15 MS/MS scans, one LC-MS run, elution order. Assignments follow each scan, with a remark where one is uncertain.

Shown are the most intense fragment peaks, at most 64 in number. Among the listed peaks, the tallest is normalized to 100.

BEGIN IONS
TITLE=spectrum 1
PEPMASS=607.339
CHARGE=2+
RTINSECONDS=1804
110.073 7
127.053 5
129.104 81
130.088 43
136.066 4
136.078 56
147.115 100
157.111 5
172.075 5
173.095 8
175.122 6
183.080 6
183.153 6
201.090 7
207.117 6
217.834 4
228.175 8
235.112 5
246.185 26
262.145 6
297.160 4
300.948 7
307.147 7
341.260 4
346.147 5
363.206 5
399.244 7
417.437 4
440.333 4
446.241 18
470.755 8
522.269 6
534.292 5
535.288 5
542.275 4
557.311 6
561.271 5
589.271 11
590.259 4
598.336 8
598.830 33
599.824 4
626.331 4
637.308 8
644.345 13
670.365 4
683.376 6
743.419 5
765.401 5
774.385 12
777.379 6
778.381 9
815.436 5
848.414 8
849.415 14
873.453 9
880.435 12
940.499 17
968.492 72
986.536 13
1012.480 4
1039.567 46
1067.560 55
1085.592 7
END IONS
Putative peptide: RLEASSVN(-17.03)GAVK, more likely than not
Measured neutral mass: 1212.663 Da
Labelled peaks: y1-H2O at 129.104; y1-NH3 at 130.088; y1 at 147.115; y2-H2O at 228.175; y2 at 246.185; b7-H2O²⁺ at 363.206; b3 at 399.244; b5 at 557.311; parent-H2O²⁺ at 598.336; parent-NH3²⁺ at 598.830; b6-H2O at 626.331; b6 at 644.345; b7 at 743.419; y9 at 815.436; b9-NH3 at 880.435; a10 at 940.499; b10 at 968.492; a11 at 1039.567; b11 at 1067.560

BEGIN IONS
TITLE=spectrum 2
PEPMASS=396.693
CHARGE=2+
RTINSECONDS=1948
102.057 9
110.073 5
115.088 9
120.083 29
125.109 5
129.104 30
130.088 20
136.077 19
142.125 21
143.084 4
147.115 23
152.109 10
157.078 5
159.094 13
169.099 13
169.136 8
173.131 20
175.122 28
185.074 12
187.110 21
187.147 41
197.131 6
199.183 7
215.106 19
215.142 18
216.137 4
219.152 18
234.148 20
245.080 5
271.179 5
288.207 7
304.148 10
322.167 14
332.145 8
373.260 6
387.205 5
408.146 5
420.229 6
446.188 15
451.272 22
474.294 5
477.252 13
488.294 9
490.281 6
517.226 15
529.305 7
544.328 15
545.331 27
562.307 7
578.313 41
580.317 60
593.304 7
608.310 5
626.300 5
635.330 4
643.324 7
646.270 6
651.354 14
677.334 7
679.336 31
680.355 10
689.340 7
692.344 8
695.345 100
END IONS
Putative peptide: TTENAEK, less likely; or TETEGQK, less likely
The evidence is split between these peptides.
Measured neutral mass: 791.371 Da
Labelled peaks (best match): imm. E at 102.057; y1-H2O at 129.104; y1-NH3 at 130.088; y1 at 147.115; a3 at 304.148; b3 at 332.145; b4 at 446.188; b5 at 517.226; b6 at 646.270

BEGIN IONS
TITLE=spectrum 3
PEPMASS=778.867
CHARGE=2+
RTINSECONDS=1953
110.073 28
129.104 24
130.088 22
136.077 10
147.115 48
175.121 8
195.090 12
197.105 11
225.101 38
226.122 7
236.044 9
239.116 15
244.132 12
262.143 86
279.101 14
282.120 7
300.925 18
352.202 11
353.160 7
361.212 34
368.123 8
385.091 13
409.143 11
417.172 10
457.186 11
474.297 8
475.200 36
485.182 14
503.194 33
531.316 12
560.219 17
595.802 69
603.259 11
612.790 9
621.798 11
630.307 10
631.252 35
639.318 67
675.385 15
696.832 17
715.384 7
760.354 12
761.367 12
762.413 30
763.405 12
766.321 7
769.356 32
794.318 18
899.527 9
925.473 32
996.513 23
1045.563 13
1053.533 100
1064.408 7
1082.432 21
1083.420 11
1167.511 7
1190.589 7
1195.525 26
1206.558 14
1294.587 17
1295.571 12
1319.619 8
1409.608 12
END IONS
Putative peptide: YDSHGAYSGSGLVDK at M+1, almost certain
PTMs: none
Monoisotopic mass: 1554.6951 Da
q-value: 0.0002
Protein match: Sucrose-6-phosphate hydrolase (RAK27_02520, A0AAW9JPM2)
Organism: Carnobacterium maltaromaticum
Measured neutral mass: 1555.719 Da (M+1 peak)
Labelled peaks: imm. H at 110.073; y1-H2O at 129.104; y1-NH3 at 130.088; imm. Y at 136.077; y1 at 147.115; internal HG at 195.090; internal SH-CO at 197.105; internal SH at 225.101; y2-H2O at 244.132; y2 at 262.143; b2 at 279.101; internal SHGA at 353.160; y3 at 361.212; y4 at 474.297; a4 at 475.200; b4-H2O at 485.182; b4 at 503.194; y5 at 531.316; b5 at 560.219; y12²⁺ at 595.802; a6 at 603.259; y13-H2O²⁺ at 630.307; b6 at 631.252; y13²⁺ at 639.318; y7 at 675.385; y14²⁺ at 696.832; y8 at 762.413; a7 at 766.321; parent-H2O²⁺ at 769.356; b7 at 794.318; y9 at 925.473; y10 at 996.513; y11 at 1053.533; b11-H2O at 1064.408; b11 at 1082.432; y12 at 1190.589; b12 at 1195.525; b13 at 1294.587; b14 at 1409.608

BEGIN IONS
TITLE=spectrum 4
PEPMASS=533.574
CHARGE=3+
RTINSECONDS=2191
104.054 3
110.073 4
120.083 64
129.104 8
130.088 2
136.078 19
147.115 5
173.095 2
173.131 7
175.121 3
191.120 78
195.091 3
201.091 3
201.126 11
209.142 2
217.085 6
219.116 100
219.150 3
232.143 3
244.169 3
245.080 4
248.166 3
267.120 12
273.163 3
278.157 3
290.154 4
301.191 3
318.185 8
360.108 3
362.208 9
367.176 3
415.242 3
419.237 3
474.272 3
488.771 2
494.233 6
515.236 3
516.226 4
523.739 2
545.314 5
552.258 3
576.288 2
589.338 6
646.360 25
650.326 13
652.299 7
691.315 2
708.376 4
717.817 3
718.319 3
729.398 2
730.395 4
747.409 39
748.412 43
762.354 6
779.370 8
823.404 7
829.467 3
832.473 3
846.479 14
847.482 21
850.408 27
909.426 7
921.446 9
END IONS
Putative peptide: YMAEGHFADGSMGPK at M+1, almost certain
PTMs: none
Monoisotopic mass: 1596.6701 Da
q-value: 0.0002
Protein match: Carbamate kinase (arcC, A0AAW9K080)
Organism: Carnobacterium maltaromaticum
Measured neutral mass: 1597.700 Da (M+1 peak)
Labelled peaks: imm. M at 104.054; imm. H at 110.073; imm. F at 120.083; y1-H2O at 129.104; y1-NH3 at 130.088; imm. Y at 136.078; y1 at 147.115; y2 at 244.169; a2 at 267.120; y3 at 301.191; y10-NH3²⁺ at 515.236; y11²⁺ at 552.258; y6 at 576.288; y13²⁺ at 652.299; y7 at 691.315; y14²⁺ at 717.817; y14²⁺ M+1 at 718.319; y8 at 762.354; y9 at 909.426

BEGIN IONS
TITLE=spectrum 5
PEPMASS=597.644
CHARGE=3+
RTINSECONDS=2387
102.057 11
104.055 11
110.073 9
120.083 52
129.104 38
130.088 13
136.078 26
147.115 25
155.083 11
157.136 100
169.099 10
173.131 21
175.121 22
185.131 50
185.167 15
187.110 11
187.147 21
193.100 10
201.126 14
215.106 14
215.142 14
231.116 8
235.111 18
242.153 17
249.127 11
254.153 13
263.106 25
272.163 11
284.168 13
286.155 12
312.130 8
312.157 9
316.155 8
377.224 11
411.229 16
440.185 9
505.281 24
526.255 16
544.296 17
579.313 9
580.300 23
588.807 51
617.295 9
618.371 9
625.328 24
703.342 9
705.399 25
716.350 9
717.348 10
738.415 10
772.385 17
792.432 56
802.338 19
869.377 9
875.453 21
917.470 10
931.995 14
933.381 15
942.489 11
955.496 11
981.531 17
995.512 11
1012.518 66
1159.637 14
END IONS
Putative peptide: ALSLTAGSM(+15.99)AVNNPYHK at M+1, almost certain
PTMs: oxidation on M9
Monoisotopic mass: 1788.8829 Da
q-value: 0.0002
Protein match: Beta-ketoacyl-[acyl-carrier-protein] synthase III (fabH, A0AAW9JUG5)
Organism: Carnobacterium maltaromaticum
Measured neutral mass: 1789.910 Da (M+1 peak)
Labelled peaks: imm. M at 104.055; imm. H at 110.073; y1-H2O at 129.104; y1-NH3 at 130.088; imm. Y at 136.078; y1 at 147.115; a2 at 157.136; b2 at 185.131; b3-H2O at 254.153; b3 at 272.163; y4 at 544.296; y11²⁺ at 617.295; y13²⁺ at 703.342; y6 at 772.385; y8 at 942.489

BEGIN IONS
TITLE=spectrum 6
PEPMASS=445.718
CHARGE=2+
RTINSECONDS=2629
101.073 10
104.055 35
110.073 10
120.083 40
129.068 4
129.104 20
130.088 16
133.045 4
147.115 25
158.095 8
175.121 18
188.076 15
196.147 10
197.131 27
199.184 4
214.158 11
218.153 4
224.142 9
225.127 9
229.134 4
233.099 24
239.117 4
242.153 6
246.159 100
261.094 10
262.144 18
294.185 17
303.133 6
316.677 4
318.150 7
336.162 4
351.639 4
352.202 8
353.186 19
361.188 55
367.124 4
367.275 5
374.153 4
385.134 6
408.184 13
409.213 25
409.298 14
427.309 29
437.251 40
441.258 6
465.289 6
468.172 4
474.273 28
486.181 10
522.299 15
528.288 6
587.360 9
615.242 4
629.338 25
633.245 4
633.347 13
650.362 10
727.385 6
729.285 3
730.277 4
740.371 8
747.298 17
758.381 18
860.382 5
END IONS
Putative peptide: METSFFK at M+1, almost certain
PTMs: none
Monoisotopic mass: 888.4051 Da
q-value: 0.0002
Protein match: Threonylcarbamoyl-AMP synthase (RAK27_01250, A0AAW9JRR7)
Organism: Carnobacterium maltaromaticum
Measured neutral mass: 889.421 Da (M+1 peak)
Labelled peaks: imm. M at 104.055; imm. F at 120.083; y1-H2O at 129.104; y1-NH3 at 130.088; y1 at 147.115; a2 at 233.099; b2 at 261.094; y2 at 294.185; internal TSF-H2O at 318.150; internal TSF at 336.162; y3 at 441.258; y4 at 528.288; y5 at 629.338; y6-H2O at 740.371; y6 at 758.381

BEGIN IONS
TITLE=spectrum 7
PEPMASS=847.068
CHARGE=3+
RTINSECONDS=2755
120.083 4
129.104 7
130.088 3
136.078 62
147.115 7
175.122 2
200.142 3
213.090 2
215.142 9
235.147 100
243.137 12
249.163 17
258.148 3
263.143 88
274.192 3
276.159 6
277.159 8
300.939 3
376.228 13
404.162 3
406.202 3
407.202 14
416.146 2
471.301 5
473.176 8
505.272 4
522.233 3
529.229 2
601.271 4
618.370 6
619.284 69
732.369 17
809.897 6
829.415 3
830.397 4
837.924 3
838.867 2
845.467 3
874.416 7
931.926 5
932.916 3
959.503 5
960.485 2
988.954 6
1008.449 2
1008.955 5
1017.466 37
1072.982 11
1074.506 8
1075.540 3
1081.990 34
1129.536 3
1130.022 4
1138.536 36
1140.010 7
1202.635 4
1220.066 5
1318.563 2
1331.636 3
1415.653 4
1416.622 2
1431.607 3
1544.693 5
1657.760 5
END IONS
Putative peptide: VYIEGNDEGTEEKDNILPDMEK at M+1, almost certain
PTMs: none
Monoisotopic mass: 2537.1479 Da
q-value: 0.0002
Protein match: DNA topoisomerase 1 (topA, A0AAW9K402)
Organism: Carnobacterium maltaromaticum
Measured neutral mass: 2538.182 Da (M+1 peak)
Labelled peaks: y1-H2O at 129.104; y1-NH3 at 130.088; imm. Y at 136.078; y1 at 147.115; internal PD at 213.090; internal IE-CO at 215.142; a2 at 235.147; internal IE at 243.137; internal YI-CO at 249.163; y2-H2O at 258.148; b2 at 263.143; y2 at 276.159; internal YI at 277.159; b3 at 376.228; internal YIE at 406.202; y3 at 407.202; internal EGND at 416.146; internal PDME at 473.176; b4 at 505.272; y4 at 522.233; y5-H2O at 601.271; y5 at 619.284; y6 at 732.369; y14²⁺ at 809.897; b15-NH3²⁺ at 838.867; y15²⁺ at 874.416; y16²⁺ at 931.926; y8 at 959.503; y17²⁺ at 988.954; y18-H2O²⁺ at 1008.449; y18-NH3²⁺ at 1008.955; y18²⁺ at 1017.466; y19-H2O²⁺ at 1072.982; y19²⁺ at 1081.990; y20-H2O²⁺ at 1129.536; y20-NH3²⁺ at 1130.022; y20²⁺ at 1138.536; y10 at 1202.635; y21²⁺ at 1220.066; b12-H2O at 1318.563

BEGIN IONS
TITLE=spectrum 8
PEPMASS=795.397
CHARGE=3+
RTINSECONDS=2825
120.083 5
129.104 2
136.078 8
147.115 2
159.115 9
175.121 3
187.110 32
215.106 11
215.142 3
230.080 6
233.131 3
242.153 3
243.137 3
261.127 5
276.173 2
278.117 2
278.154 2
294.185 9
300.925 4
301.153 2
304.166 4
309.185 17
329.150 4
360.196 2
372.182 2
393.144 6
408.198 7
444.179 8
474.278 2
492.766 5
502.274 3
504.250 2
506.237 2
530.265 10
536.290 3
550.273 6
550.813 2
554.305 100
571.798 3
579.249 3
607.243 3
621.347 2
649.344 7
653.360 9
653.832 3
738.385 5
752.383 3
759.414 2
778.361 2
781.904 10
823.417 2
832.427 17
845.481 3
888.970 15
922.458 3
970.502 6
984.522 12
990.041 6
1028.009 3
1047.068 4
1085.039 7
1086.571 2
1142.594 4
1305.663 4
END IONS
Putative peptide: DVNDYLTSGIYGTPQTKPEER at M+1, almost certain
PTMs: none
Monoisotopic mass: 2382.1339 Da
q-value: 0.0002
Protein match: YueI family protein (RAK27_16205, A0AAW9K335)
Organism: Carnobacterium maltaromaticum
Measured neutral mass: 2383.169 Da (M+1 peak)
Labelled peaks: imm. Y at 136.078; y1 at 175.121; a2 at 187.110; b2 at 215.106; internal LT at 215.142; internal ND at 230.080; a3 at 301.153; y2 at 304.166; b3 at 329.150; internal NDY at 393.144; b4 at 444.179; y8²⁺ at 492.766; y4 at 530.265; y10²⁺ at 571.798; a5 at 579.249; b5 at 607.243; y13²⁺ at 738.385; y6 at 759.414; y14²⁺ at 781.904; y15-H2O²⁺ at 823.417; y15²⁺ at 832.427; y16²⁺ at 888.970; y17²⁺ at 970.502; y8 at 984.522; y18²⁺ at 1028.009; y19²⁺ at 1085.039; y10 at 1142.594; y11 at 1305.663

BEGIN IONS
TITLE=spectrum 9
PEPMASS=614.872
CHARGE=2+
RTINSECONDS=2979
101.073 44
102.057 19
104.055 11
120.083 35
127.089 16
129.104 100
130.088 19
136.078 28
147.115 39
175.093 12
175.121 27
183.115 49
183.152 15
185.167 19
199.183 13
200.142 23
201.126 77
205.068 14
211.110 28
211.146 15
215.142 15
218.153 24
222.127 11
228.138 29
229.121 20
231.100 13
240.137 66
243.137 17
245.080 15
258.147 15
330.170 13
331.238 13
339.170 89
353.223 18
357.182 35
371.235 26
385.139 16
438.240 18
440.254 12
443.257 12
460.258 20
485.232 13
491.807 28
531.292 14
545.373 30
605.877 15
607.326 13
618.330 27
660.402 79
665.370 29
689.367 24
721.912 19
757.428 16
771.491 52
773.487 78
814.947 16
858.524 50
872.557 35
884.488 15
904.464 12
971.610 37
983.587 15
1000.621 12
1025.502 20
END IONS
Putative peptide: EVQVLN(+0.98)TLLAK, almost certain
PTMs: deamidation on N6
Monoisotopic mass: 1227.7075 Da
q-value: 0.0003
Protein match: Catabolite control protein A (ccpA, A0AAW9K3S8)
Organism: Carnobacterium maltaromaticum
Measured neutral mass: 1227.729 Da
Labelled peaks: imm. Q at 101.073; a1 at 102.057; y1-H2O at 129.104; y1-NH3 at 130.088; y1 at 147.115; y2-H2O at 200.142; a2 at 201.126; b2-H2O at 211.110; y2 at 218.153; b2 at 229.121; internal LN(+0.98)T at 330.170; y3 at 331.238; b3-H2O at 339.170; b3 at 357.182; b4-H2O at 438.240; internal LN(+0.98)TL at 443.257; y9-H2O²⁺ at 491.807; y5 at 545.373; y6 at 660.402; y7 at 773.487; y8 at 872.557; y9-NH3 at 983.587; y9 at 1000.621

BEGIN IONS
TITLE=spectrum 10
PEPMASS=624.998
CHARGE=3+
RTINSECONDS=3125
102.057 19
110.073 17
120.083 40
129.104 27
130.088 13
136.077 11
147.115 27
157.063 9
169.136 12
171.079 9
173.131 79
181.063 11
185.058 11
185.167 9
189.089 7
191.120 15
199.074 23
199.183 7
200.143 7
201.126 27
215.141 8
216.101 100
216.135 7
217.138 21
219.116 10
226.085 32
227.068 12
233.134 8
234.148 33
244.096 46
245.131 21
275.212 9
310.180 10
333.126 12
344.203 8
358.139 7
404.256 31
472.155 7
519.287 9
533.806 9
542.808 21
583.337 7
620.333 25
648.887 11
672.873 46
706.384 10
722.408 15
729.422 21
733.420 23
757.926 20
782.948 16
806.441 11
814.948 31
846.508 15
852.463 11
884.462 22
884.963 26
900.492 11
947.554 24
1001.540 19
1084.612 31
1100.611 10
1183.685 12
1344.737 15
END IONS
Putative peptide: NENAM(+15.99)IVHTLITDGLSK at M+1, almost certain
PTMs: oxidation on M5
Monoisotopic mass: 1870.9459 Da
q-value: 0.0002
Protein match: Putative pyruvate, phosphate dikinase regulatory protein (RAK27_04905, A0AAW9K6T9)
Organism: Carnobacterium maltaromaticum
Measured neutral mass: 1871.972 Da (M+1 peak)
Labelled peaks: imm. E at 102.057; imm. H at 110.073; y1-H2O at 129.104; y1-NH3 at 130.088; y1 at 147.115; internal LS-CO at 173.131; internal LS at 201.126; internal TL at 215.141; a2 at 216.101; y2-H2O at 216.135; b2-H2O at 226.085; b2-NH3 at 227.068; y2 at 234.148; b2 at 244.096; internal NAM(+15.99) at 333.126; b3 at 358.139; y4 at 404.256; y5 at 519.287; y10-H2O²⁺ at 533.806; y10²⁺ at 542.808; y11-H2O²⁺ at 583.337; y6 at 620.333; y12²⁺ at 648.887; y13²⁺ at 722.408; y7 at 733.420; y14²⁺ at 757.926; y15-CH4SO²⁺ at 782.948; y15-NH3²⁺ at 806.441; y15²⁺ at 814.948; y8 at 846.508; y9 at 947.554; y10 at 1084.612; y11 at 1183.685

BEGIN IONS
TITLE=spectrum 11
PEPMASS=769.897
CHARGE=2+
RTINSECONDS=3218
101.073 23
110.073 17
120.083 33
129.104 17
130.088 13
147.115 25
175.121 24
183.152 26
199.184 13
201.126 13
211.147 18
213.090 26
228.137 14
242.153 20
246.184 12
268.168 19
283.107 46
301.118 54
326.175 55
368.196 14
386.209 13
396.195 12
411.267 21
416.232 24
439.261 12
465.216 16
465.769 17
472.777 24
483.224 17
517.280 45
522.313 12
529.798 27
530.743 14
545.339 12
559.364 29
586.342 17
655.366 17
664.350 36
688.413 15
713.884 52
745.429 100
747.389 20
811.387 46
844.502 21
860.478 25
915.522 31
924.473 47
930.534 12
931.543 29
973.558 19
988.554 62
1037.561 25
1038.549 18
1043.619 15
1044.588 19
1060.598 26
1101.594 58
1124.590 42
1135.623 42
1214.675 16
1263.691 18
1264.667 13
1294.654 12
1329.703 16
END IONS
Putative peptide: EGNLSLIM(+15.99)FPSGTR at M+1, almost certain
PTMs: oxidation on M8
Monoisotopic mass: 1536.7606 Da
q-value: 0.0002
Protein match: 1-acyl-sn-glycerol-3-phosphate acyltransferase (RAK27_05735, A0AAW9JXD2)
Organism: Carnobacterium maltaromaticum
Measured neutral mass: 1537.779 Da (M+1 peak)
Labelled peaks: imm. F at 120.083; y1 at 175.121; b3-H2O at 283.107; b3 at 301.118; b4-H2O at 396.195; b5-H2O at 483.224; y5 at 517.280; y6 at 664.350; y7-CH4SO at 747.389; y7 at 811.387; y8-CH4SO at 860.478; y8 at 924.473; y9-CH4SO at 973.558; y9 at 1037.561; y10-CH4SO at 1060.598; y10 at 1124.590

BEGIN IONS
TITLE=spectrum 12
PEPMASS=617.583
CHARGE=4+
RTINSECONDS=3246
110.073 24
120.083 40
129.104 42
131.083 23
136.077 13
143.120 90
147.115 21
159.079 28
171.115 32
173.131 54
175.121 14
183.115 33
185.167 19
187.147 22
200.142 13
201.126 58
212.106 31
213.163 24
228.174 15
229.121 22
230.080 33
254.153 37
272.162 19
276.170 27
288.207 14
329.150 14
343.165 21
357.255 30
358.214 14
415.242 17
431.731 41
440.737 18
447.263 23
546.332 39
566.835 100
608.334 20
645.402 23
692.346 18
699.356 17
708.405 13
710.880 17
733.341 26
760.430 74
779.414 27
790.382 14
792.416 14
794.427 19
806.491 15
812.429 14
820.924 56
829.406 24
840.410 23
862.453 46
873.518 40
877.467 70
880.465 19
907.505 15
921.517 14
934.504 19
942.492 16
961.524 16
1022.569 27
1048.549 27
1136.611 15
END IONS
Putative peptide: LSAVDNIIGYHDLLIHNYGPNK at M+1, highly likely
PTMs: none
Monoisotopic mass: 2465.2703 Da
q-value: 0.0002
Protein match: Cation diffusion facilitator family transporter (RAK27_07845, A0AAW9K4F6)
Organism: Carnobacterium maltaromaticum
Measured neutral mass: 2466.303 Da (M+1 peak)
Labelled peaks: imm. H at 110.073; y1-H2O at 129.104; y2²⁺ at 131.083; imm. Y at 136.077; y1 at 147.115; a2 at 173.131; b2-H2O at 183.115; b2 at 201.126; b3-H2O at 254.153; b3 at 272.162; internal VDN at 329.150; internal DNI at 343.165; y3 at 358.214; internal IIGY at 447.263; y6 at 692.346; y12²⁺ at 710.880; y13²⁺ at 792.416; y14²⁺ at 820.924; y7 at 829.406; y15²⁺ at 877.467; y8 at 942.492; y18²⁺ at 1048.549

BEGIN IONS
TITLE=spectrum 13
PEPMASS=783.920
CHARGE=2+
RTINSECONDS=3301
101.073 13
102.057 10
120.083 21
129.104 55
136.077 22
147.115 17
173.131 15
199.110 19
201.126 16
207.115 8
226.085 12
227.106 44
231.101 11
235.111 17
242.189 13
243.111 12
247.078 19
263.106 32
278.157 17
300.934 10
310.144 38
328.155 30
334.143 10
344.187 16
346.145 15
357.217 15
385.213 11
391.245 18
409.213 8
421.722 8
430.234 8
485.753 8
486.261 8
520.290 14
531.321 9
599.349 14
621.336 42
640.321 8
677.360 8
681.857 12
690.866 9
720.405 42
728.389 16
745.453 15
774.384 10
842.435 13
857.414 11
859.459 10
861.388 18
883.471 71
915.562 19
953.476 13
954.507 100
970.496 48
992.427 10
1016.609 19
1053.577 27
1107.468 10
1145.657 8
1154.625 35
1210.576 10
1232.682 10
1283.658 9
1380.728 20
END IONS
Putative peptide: FDASETGITLAAELK at M+1, highly likely
PTMs: none
Monoisotopic mass: 1564.7985 Da
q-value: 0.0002
Protein match: 3-oxoacyl-[acyl-carrier-protein] synthase 2 (fabF, A0AAW9K1L4)
Organism: Carnobacterium maltaromaticum
Measured neutral mass: 1565.825 Da (M+1 peak)
Labelled peaks: imm. E at 102.057; imm. F at 120.083; y1-H2O at 129.104; y1 at 147.115; a2 at 235.111; y2-H2O at 242.189; b2 at 263.106; b3 at 334.143; y5 at 531.321; y7 at 745.453; y9 at 915.562; y10 at 1016.609; y11 at 1145.657; y12 at 1232.682

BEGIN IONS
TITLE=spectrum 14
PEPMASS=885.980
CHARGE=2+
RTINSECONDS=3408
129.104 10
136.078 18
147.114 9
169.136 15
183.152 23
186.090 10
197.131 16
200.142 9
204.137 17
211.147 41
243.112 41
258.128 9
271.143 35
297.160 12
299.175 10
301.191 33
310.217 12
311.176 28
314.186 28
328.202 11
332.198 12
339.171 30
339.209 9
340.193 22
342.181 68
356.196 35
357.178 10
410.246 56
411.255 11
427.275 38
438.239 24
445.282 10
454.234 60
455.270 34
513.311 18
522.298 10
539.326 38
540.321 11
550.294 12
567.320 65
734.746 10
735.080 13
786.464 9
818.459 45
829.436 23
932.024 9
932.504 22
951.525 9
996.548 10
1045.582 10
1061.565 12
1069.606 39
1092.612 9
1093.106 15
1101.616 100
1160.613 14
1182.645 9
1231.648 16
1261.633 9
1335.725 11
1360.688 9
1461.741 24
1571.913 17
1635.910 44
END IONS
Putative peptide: IPVTEADLD(-18.01)GLGYLQGK, more likely than not
Measured neutral mass: 1769.945 Da
Labelled peaks: y1-H2O at 129.104; imm. Y at 136.078; y1 at 147.114; a2 at 183.152; y2 at 204.137; b2 at 211.147; b3 at 310.217; y3-H2O at 314.186; y3 at 332.198; y4-H2O at 427.275; y4 at 445.282; b5-H2O at 522.298; y8-NH3 at 818.459; y16²⁺ at 829.436; y9 at 932.504; y10 at 1045.582; y11 at 1160.613; y12 at 1231.648; y13 at 1360.688; y14 at 1461.741

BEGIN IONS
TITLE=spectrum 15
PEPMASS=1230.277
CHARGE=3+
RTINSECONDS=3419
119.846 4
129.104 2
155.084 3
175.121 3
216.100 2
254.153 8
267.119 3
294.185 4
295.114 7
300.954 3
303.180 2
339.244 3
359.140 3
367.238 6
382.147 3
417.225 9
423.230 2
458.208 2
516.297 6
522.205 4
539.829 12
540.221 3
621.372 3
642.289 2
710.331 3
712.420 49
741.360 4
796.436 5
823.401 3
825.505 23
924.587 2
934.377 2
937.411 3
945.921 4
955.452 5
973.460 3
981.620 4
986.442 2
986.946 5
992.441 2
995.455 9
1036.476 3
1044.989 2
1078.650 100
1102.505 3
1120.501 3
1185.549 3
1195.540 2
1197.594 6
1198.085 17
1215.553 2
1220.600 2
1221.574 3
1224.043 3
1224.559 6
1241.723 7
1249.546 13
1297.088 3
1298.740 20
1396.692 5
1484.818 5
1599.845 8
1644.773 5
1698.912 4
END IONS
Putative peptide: M(+15.99)FSSAPAHFGAEPNTNTNVVDWGYPGVLPVVNQR at M+1, almost certain
PTMs: oxidation on M1
Monoisotopic mass: 3686.7576 Da
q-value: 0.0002
Protein match: Aspartyl/glutamyl-tRNA(Asn/Gln) amidotransferase subunit B (gatB, A0AAW9JTS0)
Organism: Carnobacterium maltaromaticum
Measured neutral mass: 3687.809 Da (M+1 peak)
Labelled peaks: internal PG at 155.084; y1 at 175.121; internal NT at 216.100; internal PGV at 254.153; a2 at 267.119; b2 at 295.114; y2 at 303.180; internal DWG at 359.140; internal PGVL at 367.238; b3 at 382.147; y3 at 417.225; internal VDWG at 458.208; y4 at 516.297; b5-H2O at 522.205; y10²⁺ at 539.829; b5 at 540.221; internal PNTNTN at 642.289; y6 at 712.420; y7 at 825.505; b18-NH3²⁺ at 937.411; b18²⁺ at 945.921; b19-H2O²⁺ at 986.442; b19-NH3²⁺ at 986.946; b9 at 992.441; b19²⁺ at 995.455; b20-NH3²⁺ at 1036.476; b20²⁺ at 1044.989; y10 at 1078.650; b21²⁺ at 1102.505; b11 at 1120.501; b12-CH4SO at 1185.549; b22²⁺ at 1195.540; b23²⁺ at 1224.043; y11 at 1241.723; b12 at 1249.546; y12 at 1298.740; y13 at 1484.818; y14 at 1599.845; y15 at 1698.912

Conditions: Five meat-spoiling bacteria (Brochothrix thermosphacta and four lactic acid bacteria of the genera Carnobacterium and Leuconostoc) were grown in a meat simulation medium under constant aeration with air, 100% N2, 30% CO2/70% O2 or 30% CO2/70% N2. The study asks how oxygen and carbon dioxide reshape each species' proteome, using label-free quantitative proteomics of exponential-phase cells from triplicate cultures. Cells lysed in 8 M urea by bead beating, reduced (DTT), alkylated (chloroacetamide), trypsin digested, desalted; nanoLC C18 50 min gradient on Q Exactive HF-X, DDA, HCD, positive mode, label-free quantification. Conditions of this sample: material: bacterial cells; medium: meat simulation medium; time: exponential growth phase. Protein digestion was performed with trypsin. Recorded with HCD fragmentation (instrument: Q Exactive HF-X).